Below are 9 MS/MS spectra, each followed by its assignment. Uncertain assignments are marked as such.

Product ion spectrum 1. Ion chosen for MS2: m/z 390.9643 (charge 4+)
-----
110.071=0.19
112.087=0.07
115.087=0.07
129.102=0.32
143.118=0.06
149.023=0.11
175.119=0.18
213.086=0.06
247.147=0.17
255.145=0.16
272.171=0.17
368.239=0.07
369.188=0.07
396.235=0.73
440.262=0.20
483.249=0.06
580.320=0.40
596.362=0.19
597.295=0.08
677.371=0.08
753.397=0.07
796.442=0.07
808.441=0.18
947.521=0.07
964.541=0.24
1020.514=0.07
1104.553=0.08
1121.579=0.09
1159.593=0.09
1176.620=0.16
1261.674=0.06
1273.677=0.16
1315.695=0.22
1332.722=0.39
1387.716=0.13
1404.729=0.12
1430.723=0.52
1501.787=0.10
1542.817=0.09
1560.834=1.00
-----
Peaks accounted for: y1 +R (175.12), y2 +P (272.17), y4 +PA (440.26), y5 +R (596.36), y7 +PD (808.44), y8 +R (964.54), y10 +PD (1176.62), y11 +R (1332.72), b5 (597.30), b6 +R (753.40), b9 +PDR (1121.58), y2-NH3 (255.15), y8-NH3 (947.52), y10-NH3 (1159.59), y11-NH3 (1315.70), y12-NH3 (1430.72), b9-NH3 (1104.55), p (1560.83), internal PD (213.09), internal DRP (369.19), imm R-NH3 (112.09)
Putative IDs:
1) LDRPDRPDRPAPR, favoured
Measured neutral mass: 1559.828 Da

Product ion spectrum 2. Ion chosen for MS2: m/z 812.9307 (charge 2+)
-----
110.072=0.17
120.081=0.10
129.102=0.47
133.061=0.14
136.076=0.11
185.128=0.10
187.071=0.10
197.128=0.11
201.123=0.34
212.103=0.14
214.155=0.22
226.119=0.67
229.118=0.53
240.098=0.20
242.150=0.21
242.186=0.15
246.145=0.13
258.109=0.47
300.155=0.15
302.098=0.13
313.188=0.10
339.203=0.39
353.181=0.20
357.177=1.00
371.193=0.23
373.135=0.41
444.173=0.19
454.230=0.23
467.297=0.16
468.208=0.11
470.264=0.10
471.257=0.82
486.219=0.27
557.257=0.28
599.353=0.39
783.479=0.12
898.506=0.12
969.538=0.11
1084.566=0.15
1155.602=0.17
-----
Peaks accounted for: y1 +N (133.06), y2 +L (246.15), y4 +PQ (471.26), y5 +K (599.35), y7 +AL (783.48), y8 +D (898.51), y9 +A (969.54), y10 +D (1084.57), y11 +A (1155.60), b2 +VE (229.12), b3 +Q (357.18), b4 +L (470.26), y4-NH3 (454.23), a2 (201.12), internal LA (185.13), internal AD (187.07), internal QL-CO (214.16), internal PQ (226.12), internal EQ-H2O (240.10), internal QL (242.15), internal LK (242.19), internal EQ (258.11), internal LAD (300.16), internal DAD (302.10), internal QLA (313.19), internal PQL (339.20), internal EQL-H2O (353.18), internal EQL (371.19), internal ADAD (373.14), internal LKPQ (467.30)
Putative IDs:
1) VEQLADADALKPQLN, secure
Explained intensity: 81%; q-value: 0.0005; Measured neutral mass: 1623.847 Da

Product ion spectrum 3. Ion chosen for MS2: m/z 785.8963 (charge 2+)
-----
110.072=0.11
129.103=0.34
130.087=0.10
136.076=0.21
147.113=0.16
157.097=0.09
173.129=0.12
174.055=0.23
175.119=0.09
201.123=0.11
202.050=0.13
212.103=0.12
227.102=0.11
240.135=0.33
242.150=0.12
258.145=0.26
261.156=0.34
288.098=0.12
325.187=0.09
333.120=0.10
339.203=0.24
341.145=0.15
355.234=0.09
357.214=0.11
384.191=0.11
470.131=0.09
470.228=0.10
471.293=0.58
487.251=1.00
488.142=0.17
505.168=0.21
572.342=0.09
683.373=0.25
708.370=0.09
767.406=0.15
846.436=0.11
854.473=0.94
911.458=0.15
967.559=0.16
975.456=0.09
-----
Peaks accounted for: y1 +K (147.11), y4 +PNI (471.29), y5 +T (572.34), y8 +PGQ (854.47), y9 +L (967.56), b2 +W(+31.99)N (333.12), b4 +GD (505.17), y1-H2O (129.10), y1-NH3 (130.09), y3-NH3 (357.21), y6-NH3 (683.37), b4-NH3 (488.14), internal PNI (325.19), internal PGQT (384.19)
Putative IDs:
1) W(+31.99)NGDVLPGQTPNIK, probable
Explained intensity: 42%; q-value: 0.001; Measured neutral mass: 1569.778 Da

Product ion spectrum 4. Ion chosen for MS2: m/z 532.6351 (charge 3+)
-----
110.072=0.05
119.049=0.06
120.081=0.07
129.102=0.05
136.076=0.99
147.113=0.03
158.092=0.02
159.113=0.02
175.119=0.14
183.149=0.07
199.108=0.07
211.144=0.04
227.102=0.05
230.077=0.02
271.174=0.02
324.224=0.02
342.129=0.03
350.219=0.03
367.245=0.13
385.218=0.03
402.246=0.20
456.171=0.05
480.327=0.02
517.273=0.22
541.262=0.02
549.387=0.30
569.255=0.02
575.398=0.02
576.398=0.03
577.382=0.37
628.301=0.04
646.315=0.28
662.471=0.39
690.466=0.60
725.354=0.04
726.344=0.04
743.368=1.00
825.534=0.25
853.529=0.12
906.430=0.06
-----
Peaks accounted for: y1 +R (175.12), y3 +NI (402.25), y4 +D (517.27), y5 +E (646.32), y6 +P (743.37), y7 +Y (906.43), b2 +PI (211.14), b3 +R (367.25), b5 +PI (577.38), b6 +L (690.47), b7 +Y (853.53), y1-NH3 (158.09), y2-NH3 (271.17), y3-NH3 (385.22), y5-H2O (628.30), y6-H2O (725.35), y6-NH3 (726.34), b3-NH3 (350.22), a2 (183.15), a5 (549.39), a6 (662.47), a7 (825.53), internal PE-CO (199.11), internal PE (227.10), internal DN (230.08), internal PED (342.13), internal PEDN (456.17), internal IRPI (480.33), internal PEDNI (569.26), imm Y (136.08)
Putative IDs:
1) PIRPILYPEDNIR, secure
Explained intensity: 94%; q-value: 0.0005; Measured neutral mass: 1594.883 Da

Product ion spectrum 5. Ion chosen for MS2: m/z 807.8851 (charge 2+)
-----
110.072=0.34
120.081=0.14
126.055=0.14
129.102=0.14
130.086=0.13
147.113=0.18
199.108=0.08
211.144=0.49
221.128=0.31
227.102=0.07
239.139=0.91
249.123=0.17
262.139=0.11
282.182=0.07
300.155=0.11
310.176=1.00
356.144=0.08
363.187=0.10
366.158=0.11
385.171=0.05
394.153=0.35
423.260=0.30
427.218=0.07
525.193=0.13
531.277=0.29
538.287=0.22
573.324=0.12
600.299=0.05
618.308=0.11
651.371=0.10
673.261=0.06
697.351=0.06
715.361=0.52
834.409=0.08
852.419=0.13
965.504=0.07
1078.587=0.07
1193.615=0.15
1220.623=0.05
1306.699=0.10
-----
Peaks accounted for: y1 +K (147.11), y2 +D (262.14), y5 +PTI (573.32), b3 +C(+39.99)LH (394.15), b4 +M (525.19), y1-H2O (129.10), y1-NH3 (130.09), a3 (366.16), internal PTID (427.22), imm H (110.07), imm F (120.08)
Putative IDs:
1) C(+39.99)LHMFLQEPTIDK, uncertain
Measured neutral mass: 1613.756 Da

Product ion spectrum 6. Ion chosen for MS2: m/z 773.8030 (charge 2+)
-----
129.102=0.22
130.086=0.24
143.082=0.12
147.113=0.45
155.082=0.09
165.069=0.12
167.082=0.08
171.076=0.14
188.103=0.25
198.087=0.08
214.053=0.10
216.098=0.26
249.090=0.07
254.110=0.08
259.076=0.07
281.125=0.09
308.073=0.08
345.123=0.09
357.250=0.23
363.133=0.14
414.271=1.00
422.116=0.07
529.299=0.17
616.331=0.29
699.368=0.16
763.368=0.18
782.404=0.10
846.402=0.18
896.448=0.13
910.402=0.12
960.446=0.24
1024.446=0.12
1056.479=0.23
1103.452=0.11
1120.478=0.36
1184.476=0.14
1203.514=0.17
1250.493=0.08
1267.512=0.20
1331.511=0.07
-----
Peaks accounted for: y1 +K (147.11), y3 +PL (357.25), y4 +G (414.27), y5 +D (529.30), y6 +S (616.33), y8 +MM(+31.99) (910.40), y9 +N (1024.45), y10 +C(+57.02) (1184.48), y11 +M(+15.99) (1331.51), b2 +NT (216.10), b3 +M(+15.99) (363.13), y1-H2O (129.10), y1-NH3 (130.09), y11-CH4SO (1267.51), b2-H2O (198.09), b3-H2O (345.12), a2 (188.10), internal GP (155.08), internal TM(+15.99) (249.09), internal M(+15.99)C(+57.02) (308.07), internal M(+15.99)C(+57.02)N (422.12)
Putative IDs:
1) NTM(+15.99)C(+57.02)NMM(+31.99)SDGPLK, uncertain
2) NTM(+15.99)C(+57.02)NM(+31.99)MSDGPLK, uncertain
These differ only in where the modification sits.
Measured neutral mass: 1545.591 Da

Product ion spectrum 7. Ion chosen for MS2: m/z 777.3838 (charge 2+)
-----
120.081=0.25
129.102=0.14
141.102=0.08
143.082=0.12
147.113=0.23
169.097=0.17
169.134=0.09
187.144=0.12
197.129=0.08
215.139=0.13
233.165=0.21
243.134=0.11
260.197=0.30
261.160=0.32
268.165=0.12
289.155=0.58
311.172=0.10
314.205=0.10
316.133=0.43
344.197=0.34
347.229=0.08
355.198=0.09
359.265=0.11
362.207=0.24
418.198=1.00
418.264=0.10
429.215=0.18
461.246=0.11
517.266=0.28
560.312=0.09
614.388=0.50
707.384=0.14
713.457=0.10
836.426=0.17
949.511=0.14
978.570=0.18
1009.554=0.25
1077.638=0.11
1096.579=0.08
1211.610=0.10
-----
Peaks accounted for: y4 (461.25), y5 +V (560.31), y6 +F (707.38), y7 +E (836.43), y8 +L (949.51), y9 +F (1096.58), y10 +D (1211.61), b2 +AA (143.08), imm F (120.08)
Putative IDs:
1) AAAEDFLEFVTANR, probable
Explained intensity: 15%; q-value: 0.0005; Measured neutral mass: 1552.753 Da

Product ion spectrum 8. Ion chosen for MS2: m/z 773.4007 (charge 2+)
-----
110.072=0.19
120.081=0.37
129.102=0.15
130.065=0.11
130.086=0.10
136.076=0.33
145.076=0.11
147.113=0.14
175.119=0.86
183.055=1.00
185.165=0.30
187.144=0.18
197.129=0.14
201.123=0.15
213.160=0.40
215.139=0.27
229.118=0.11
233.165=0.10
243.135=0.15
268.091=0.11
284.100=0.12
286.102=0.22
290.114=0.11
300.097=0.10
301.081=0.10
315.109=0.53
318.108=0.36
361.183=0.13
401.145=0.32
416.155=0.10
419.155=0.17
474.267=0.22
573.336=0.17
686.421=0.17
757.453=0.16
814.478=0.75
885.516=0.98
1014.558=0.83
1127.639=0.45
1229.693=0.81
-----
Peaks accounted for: y1 +K (147.11), b2 +VI (213.16), y1-H2O (129.10), y1-NH3 (130.09), y2-NH3 (201.12), a2 (185.17), imm F (120.08)
Putative IDs:
1) VIIFGFFSDSNTAK, uncertain
2) RSNDRSMLNLSPR, outside chance
The fragments do not clearly separate these candidates.
Measured neutral mass: 1544.787 Da

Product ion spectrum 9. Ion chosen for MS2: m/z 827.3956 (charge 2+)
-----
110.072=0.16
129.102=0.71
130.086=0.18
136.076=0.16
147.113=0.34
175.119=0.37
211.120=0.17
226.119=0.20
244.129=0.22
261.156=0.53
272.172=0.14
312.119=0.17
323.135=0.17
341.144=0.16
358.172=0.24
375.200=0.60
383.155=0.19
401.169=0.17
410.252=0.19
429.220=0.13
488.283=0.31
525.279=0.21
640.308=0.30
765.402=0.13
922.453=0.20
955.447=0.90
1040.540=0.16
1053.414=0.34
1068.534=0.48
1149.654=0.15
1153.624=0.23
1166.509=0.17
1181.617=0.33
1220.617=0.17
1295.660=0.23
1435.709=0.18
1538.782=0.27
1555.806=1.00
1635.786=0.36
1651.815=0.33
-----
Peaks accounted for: y1 +K (147.11), y2 +N (261.16), y3 +N (375.20), y4 +L (488.28), b10 (1166.51), y1-H2O (129.10), y1-NH3 (130.09), y2-NH3 (244.13), y3-NH3 (358.17), b2-NH3 (211.12), b4-H3PO4 (410.25), b5-H3PO4 (525.28), b9-H3PO4 (955.45), b10-H3PO4 (1068.53), b11-H3PO4 (1181.62), b12-H3PO4 (1295.66)
Putative IDs:
1) ARLS(+79.97)DDSVEILNNK, probable
Explained intensity: 50%; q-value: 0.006; Measured neutral mass: 1652.777 Da

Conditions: Species in the dataset: Spodoptera frugiperda and Trichoplusia ni. Digested with trypsin. Peaks come from MaxQuant's processed lists, in which most multiply charged fragments are given as 1+.